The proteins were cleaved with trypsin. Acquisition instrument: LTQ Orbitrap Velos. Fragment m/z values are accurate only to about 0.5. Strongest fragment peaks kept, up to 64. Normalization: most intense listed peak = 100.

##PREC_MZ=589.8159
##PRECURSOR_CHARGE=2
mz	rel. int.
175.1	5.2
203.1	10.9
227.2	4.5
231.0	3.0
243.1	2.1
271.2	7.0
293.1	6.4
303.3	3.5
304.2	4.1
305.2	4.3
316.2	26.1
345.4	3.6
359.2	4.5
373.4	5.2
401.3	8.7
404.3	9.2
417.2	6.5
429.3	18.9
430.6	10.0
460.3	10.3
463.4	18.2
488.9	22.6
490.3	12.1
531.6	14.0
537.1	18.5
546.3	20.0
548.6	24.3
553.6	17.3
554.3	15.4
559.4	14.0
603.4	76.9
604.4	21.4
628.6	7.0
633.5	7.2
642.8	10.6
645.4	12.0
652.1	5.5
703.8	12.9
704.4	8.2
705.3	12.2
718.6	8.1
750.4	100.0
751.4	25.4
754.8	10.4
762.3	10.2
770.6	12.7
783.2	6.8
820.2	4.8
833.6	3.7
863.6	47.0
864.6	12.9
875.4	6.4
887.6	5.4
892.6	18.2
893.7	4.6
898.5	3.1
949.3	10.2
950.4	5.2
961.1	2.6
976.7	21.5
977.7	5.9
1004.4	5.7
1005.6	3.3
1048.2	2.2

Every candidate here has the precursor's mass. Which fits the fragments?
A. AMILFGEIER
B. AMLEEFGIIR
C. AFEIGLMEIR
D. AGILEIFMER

Option A, AMILFGEIER.

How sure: secure
Peaks accounted for: y2 +ER at 304.2; y3 +I at 417.2; y4 +E at 546.3; y5 +G at 603.4; y6 +F at 750.4; y7 +L at 863.6; y8 +I at 976.7; y8^2+ at 488.9; b2 +AM at 203.1; b3 +I at 316.2; b4 +L at 429.3; b6 +FG at 633.5; b8 +EI at 875.4; a4 at 401.3; y5 isotope at 604.4; y6 isotope at 751.4; y7 isotope at 864.6; y8 isotope at 977.7